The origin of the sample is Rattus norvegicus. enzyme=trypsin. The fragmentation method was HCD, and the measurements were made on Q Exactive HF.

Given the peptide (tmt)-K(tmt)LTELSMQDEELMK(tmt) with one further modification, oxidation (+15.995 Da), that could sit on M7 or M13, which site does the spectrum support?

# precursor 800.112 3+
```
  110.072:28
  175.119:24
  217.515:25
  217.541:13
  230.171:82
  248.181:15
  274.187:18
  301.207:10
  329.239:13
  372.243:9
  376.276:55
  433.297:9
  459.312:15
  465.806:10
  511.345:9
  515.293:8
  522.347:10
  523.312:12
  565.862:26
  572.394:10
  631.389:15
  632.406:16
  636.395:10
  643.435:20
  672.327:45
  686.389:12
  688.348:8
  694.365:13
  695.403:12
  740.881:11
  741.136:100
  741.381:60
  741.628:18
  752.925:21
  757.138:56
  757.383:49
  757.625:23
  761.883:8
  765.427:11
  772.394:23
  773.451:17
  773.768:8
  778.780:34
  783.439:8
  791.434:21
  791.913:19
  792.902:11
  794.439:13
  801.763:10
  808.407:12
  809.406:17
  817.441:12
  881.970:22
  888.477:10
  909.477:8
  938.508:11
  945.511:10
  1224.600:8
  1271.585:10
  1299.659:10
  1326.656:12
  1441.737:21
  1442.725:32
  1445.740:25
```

Modified at M13: (tmt)-K(tmt)LTELSMQDEELM(ox)K(tmt). The ion evidence from b7++ at 631.389, b9++ at 752.925 and b11++ at 881.970 matches a modified M13 and not a modification on M7.

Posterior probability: 99%
Labelled peaks: 376.276 (y1+ +K(tmt)); 523.312 (y2+ +M(ox)); 636.395 (y3+ +L); 765.427 (y4+ +E); 465.806 (b4++); 522.347 (b5++ +L); 565.862 (b6++ +S); 631.389 (b7++ +M); 695.403 (b8++ +Q); 752.925 (b9++ +D); 817.441 (b10++ +E); 881.970 (b11++ +E); 938.508 (b12++ +L); 459.312 (y2-CH4SO+); 572.394 (y3-CH4SO+); 945.511 (y6-CH4SO+); 778.780 (prec-CH4SO+++); 794.439 (prec-NH3+++); 230.171 (tag ion)